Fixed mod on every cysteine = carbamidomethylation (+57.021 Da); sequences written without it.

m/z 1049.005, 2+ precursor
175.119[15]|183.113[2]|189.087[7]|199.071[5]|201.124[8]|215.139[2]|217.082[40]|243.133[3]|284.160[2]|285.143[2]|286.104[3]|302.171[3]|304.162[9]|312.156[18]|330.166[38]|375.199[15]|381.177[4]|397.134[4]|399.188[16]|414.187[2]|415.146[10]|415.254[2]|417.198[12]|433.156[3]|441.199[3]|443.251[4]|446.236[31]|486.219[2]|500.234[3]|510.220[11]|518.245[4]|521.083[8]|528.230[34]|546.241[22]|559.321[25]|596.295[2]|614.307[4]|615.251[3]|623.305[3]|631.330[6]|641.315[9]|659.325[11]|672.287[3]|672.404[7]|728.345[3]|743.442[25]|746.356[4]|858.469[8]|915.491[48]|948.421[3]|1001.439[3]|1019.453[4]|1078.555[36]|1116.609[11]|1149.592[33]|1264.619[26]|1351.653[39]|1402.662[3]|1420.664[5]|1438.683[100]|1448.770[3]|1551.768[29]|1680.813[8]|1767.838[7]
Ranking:
1. SELSEISSDAYGDAIIAAER, probability 0.99
Modifications: none | Chemical formula: C88H141N23O36 | Monoisotopic mass: 2095.9910 Da | Matched intensity: 89% | Bond coverage: 18 of 19 | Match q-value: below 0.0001 | Source protein: DUF29 family protein (GPY51_22995, A0A6L9JV17) | Organism: Photorhabdus laumondii | Observed mass: 2095.995 Da | Residues the ladder does not order: S1-E2
Assignments:
175.119[15] y(1)|183.113[2] internal LS-H2O|189.087[7] a(2)|199.071[5] b(2)-H2O|201.124[8] internal LS|215.139[2] internal EL-CO|217.082[40] b(2)|243.133[3] internal EL|284.160[2] unknown|285.143[2] unknown|286.104[3] unknown|302.171[3] a(3)|304.162[9] y(2)|312.156[18] b(3)-H2O|330.166[38] b(3)|375.199[15] y(3)|381.177[4] unknown|397.134[4] unknown|399.188[16] b(4)-H2O|414.187[2] unknown|415.146[10] unknown|415.254[2] unknown|417.198[12] b(4)|433.156[3] unknown|441.199[3] unknown|443.251[4] internal LSEI|446.236[31] y(4)|486.219[2] unknown|500.234[3] unknown|510.220[11] unknown|518.245[4] a(5)|521.083[8] unknown|528.230[34] b(5)-H2O|546.241[22] b(5)|559.321[25] y(5)|596.295[2] unknown|614.307[4] unknown|615.251[3] unknown|623.305[3] unknown|631.330[6] a(6)|641.315[9] b(6)-H2O|659.325[11] b(6)|672.287[3] unknown|672.404[7] y(6)|728.345[3] b(7)-H2O|743.442[25] y(7)|746.356[4] b(7)|858.469[8] y(8)|915.491[48] y(9)|948.421[3] b(9)|1001.439[3] b(10)-H2O|1019.453[4] b(10)|1078.555[36] y(10)|1116.609[11] unknown|1149.592[33] y(11)|1264.619[26] y(12)|1351.653[39] y(13)|1402.662[3] unknown|1420.664[5] y(14)-H2O|1438.683[100] y(14)|1448.770[3] unknown|1551.768[29] y(15)|1680.813[8] y(16)|1767.838[7] y(17)

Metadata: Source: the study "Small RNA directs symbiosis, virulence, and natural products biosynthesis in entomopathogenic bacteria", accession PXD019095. Source species: Photorhabdus laumondii. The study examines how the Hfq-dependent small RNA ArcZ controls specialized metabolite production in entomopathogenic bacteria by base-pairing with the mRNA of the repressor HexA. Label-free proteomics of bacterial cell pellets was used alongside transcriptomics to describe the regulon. The protein sample was treated with trypsin for digestion. MS/MS acquired on Q Exactive.